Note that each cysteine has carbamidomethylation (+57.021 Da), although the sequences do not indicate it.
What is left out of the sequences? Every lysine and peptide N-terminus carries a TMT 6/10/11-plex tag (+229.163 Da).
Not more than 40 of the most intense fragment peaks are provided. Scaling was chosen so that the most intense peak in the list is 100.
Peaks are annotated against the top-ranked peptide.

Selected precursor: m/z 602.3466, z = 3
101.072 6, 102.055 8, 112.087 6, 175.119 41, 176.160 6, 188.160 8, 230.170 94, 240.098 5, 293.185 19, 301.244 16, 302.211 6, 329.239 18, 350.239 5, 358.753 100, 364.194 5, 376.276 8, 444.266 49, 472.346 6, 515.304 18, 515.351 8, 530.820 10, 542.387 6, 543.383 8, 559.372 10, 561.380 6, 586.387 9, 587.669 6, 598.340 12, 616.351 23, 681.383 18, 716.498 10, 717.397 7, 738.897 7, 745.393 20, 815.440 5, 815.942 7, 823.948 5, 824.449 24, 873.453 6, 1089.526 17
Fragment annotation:
175.12  y1
302.21  y3 2+
716.50  y4
358.75  y4 2+
530.82  y7 2+
681.38  y10 2+
738.90  y11 2+
329.24  b1
444.27  b2
515.30  b3
616.35  b4
745.39  b5
873.45  b6
1089.53  b8
515.35  y2-NH3
586.39  y3-NH3
350.24  y4-NH3 2+
598.34  b4-H2O
301.24  a1
717.40  a5
542.39  int. LAK
101.07  imm. Q
102.06  imm. E
112.09  imm. R-NH3
230.17  cleaved tag
Matches:
1) VDATEQTDLAKR (confidence 99%)
Modified residues: only the fixed ones
Formula: C71[13C]8H135N19[15N]2O26
Mass error: +4.6 ppm
Explained intensity: 80%
Bond coverage: 9 of 11
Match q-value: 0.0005
Source protein: Protein disulfide-isomerase A4 (Pdia4, P08003)
Position in protein: 228-239
Precursor neutral mass: 1804.018 Da

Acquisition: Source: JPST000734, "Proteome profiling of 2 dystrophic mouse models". Sample source (organism): Mus musculus. The sample: strain: C57BL/6 background; material: tibialis anterior muscle; health: mixed: healthy and Duchenne muscular dystrophy models; multiplexed genotypes: wild type, mdx, mdx52 (3 mice each); fraction: IEF fraction 47. Proteins were digested with trypsin. Note that the data were acquired on Q Exactive with HCD fragmentation.